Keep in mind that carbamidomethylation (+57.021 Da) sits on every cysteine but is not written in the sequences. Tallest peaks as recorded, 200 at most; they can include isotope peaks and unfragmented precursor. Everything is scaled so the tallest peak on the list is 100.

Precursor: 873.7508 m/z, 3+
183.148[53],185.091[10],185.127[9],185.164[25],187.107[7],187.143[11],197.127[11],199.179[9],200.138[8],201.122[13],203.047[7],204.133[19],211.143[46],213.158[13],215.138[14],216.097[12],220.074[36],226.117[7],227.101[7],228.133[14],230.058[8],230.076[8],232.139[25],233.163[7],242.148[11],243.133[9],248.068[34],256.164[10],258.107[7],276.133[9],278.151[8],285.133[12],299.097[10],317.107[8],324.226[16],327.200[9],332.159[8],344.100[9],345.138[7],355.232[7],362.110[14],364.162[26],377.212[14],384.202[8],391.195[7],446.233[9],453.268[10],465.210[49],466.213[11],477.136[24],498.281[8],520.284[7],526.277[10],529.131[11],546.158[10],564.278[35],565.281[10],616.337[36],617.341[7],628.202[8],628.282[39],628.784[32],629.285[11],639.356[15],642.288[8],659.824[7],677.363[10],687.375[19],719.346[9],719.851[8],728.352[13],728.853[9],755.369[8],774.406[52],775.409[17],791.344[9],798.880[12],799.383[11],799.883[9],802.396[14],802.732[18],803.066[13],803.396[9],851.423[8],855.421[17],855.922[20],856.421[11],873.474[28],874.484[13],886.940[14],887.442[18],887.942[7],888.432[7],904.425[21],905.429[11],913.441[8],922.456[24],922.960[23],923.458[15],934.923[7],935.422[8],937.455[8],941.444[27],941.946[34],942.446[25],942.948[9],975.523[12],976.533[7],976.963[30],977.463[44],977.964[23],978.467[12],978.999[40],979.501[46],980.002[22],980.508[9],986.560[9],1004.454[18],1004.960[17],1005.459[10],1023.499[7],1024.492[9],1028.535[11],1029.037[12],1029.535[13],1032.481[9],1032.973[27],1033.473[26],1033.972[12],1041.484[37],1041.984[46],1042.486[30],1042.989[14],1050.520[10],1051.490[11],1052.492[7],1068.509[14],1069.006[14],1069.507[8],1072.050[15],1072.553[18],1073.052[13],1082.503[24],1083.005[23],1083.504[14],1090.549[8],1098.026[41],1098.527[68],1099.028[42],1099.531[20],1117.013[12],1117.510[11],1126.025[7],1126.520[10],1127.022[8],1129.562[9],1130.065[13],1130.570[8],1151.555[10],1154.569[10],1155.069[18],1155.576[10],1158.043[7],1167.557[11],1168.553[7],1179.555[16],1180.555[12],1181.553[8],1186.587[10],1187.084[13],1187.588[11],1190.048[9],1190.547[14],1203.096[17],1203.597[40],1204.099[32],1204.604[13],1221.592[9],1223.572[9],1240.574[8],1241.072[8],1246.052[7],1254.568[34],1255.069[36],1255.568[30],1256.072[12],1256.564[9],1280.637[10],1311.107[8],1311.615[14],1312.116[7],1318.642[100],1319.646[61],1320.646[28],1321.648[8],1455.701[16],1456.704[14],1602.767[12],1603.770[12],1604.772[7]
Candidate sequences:
- CSNDSVLAAVFHPMDANLIVTCGK: 99%
PTMs: only the fixed ones | Calculated monoisotopic mass: 2618.2291 Da | Explained intensity: 33% | Backbone bonds with an ion: 19 of 23 | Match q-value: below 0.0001 | From protein: EMAP like 2 (EML2, A0A671WED7) | Position in protein: 353-376 | Organism: Sparus aurata | Neutral mass: 2618.231 Da | Residues the ladder does not order: C1-S2, A16-L18, G23-K24
Peaks accounted for: y2-NH3 187.107, y2 204.133, a2 220.074, b2-H2O 230.058, internal-AAV 242.148, b2 248.068, internal-LAA 256.164, internal-SND-H2O 299.097, internal-SND 317.107, b3-H2O 344.100, internal-VLAA 355.232, b3 362.110, y3 364.162, internal-VFH 384.202, y4 465.210, y4 M+1 466.213, b4 477.136, b5-H2O 546.158, y5 564.278, y5 M+1 565.281, b12-H2O^2 642.288, y12^2 659.824, y6 677.363, y13-H2O^2 719.346, y13-H2O^2 M+1 719.851, y13^2 728.352, y13^2 M+1 728.853, y15^2 851.423, y16^2 886.940, y16^2 M+1 887.442, y16^2 M+2 887.942, y17^2 922.456, y17^2 M+1 922.960, y17^2 M+2 923.458, y9 975.523, y9 M+1 976.533, y18^2 978.999, y18^2 M+1 979.501, y18^2 M+2 980.002, y18^2 M+3 980.508, y19^2 1028.535, y19^2 M+1 1029.037, y19^2 M+2 1029.535, y20^2 1072.050, y20^2 M+1 1072.553, y20^2 M+2 1073.052, y10 1090.549, y21^2 1129.562, y21^2 M+1 1130.065, y21^2 M+2 1130.570, y22^2 1186.587, y22^2 M+1 1187.084, y22^2 M+2 1187.588, y11 1221.592, y12 1318.642, y12 M+1 1319.646, y12 M+2 1320.646, y12 M+3 1321.648, y13 1455.701, y13 M+1 1456.704, y14 1602.767, y14 M+1 1603.770, y14 M+2 1604.772

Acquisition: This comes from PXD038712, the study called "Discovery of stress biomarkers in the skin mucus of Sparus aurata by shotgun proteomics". Organism: Sparus aurata. Sample details: material: skin mucus; treatment: hypoxia. Digestion of the proteins employed trypsin. MS instrument: Q Exactive.